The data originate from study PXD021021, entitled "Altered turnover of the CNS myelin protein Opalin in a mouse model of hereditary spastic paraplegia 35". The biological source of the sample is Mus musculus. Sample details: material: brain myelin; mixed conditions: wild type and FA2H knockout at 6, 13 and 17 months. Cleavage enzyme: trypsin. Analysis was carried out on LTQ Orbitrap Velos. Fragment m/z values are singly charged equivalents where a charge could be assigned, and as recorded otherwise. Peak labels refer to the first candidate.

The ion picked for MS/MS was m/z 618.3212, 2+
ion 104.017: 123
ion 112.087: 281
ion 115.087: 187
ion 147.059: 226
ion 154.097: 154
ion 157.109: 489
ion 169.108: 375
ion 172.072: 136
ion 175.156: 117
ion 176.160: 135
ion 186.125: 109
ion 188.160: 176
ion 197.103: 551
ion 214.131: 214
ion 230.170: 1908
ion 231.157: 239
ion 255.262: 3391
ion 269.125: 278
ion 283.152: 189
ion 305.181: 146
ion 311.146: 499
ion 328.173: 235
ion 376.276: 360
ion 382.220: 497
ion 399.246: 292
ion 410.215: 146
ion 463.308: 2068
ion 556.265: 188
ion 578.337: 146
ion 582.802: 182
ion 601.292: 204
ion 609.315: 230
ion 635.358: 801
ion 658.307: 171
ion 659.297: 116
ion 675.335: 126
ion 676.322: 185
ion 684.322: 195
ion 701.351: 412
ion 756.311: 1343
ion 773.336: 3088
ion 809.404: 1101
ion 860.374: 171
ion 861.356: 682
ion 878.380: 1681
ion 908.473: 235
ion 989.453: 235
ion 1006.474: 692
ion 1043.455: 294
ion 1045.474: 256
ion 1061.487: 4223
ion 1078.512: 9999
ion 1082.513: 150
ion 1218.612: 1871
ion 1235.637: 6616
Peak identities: [(376.28, "y1 +K(tmt)"), (463.31, "y2 +S"), (578.34, "y3 +D"), (635.36, "y4 +G"), (809.40, "y5 +C(pam)"), (908.47, "y6 +V"), (214.13, "b2 +RG"), (328.17, "b3 +N"), (601.29, "b5 +VC(pam)"), (658.31, "b6 +G"), (773.34, "b7 +D"), (860.37, "b8 +S"), (197.10, "b2-NH3"), (311.15, "b3-NH3"), (410.22, "b4-NH3"), (756.31, "b7-NH3"), (609.32, "precursor-H2O 2+"), (1235.64, "precursor"), (112.09, "immonium R-NH3"), (230.17, "intact tag")]
Sequence: RGNVC(pam)GDSK(tmt), 99%
Formula: C46[13C]4H87N16[15N]O17S
Calculated monoisotopic mass: 1234.6291 Da
Mass error: -1.0 ppm
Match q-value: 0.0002
Protein: Elongation factor 1-alpha 2 (Eef1a2, P62631)
Residues: 322-330
Species: Mus musculus